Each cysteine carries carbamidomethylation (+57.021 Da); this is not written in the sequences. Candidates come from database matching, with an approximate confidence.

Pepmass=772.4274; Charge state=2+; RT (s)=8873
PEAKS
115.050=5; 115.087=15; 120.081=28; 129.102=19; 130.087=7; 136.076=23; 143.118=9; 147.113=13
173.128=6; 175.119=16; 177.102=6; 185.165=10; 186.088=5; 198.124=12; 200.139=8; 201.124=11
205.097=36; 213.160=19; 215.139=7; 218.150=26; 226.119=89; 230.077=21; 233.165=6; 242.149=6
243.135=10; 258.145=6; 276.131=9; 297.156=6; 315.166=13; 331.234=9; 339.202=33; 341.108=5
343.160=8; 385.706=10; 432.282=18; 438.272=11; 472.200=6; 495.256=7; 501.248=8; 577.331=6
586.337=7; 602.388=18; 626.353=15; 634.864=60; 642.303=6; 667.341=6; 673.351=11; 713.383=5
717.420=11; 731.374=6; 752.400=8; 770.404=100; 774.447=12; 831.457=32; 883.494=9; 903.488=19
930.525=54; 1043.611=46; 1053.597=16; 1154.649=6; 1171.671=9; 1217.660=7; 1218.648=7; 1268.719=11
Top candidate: FGAPQIVNDGITIAK, 0.99
Precursor error: -0.2 ppm; Cleavages seen: 12 of 14; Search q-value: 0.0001; Measured neutral mass: 1542.840 Da; Residues whose order the peaks leave open: F1-G2, G10-I11
Ions assigned: {"120.081": "immonium F", "129.102": "y1-H2O+", "130.087": "y1-NH3+", "147.113": "y1+", "177.102": "a2+", "185.165": "int IV-CO", "198.124": "int PQ-CO", "200.139": "y2-H2O+", "201.124": "y2-NH3+", "205.097": "b2+", "213.160": "int IV", "215.139": "int IT", "218.150": "y2+", "226.119": "int PQ", "230.077": "int ND", "242.149": "int QI", "276.131": "b3+", "297.156": "int APQ", "331.234": "y3+", "339.202": "int PQI", "432.282": "y4+", "438.272": "int PQIV", "501.248": "b5+", "577.331": "y11-H2O++", "586.337": "y11++", "602.388": "y6+", "626.353": "y12-NH3++", "634.864": "y12++", "667.341": "int PQIVND", "717.420": "y7+", "831.457": "y8+", "930.525": "y9+", "1043.611": "y10+", "1154.649": "y11-NH3+", "1171.671": "y11+", "1268.719": "y12+"}

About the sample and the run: Recorded for this sample: organism: cyanobacterial consortium (Candidatus Phormidium alkaliphilum with heterotrophic bacteria); material: cell pellet; treatment: 13C-bicarbonate (2% 13C); setting: stirred photobioreactor, 16:8 h light:dark. Digestion of the proteins employed trypsin. For these measurements the instrument was Q Exactive and fragmentation was done by HCD.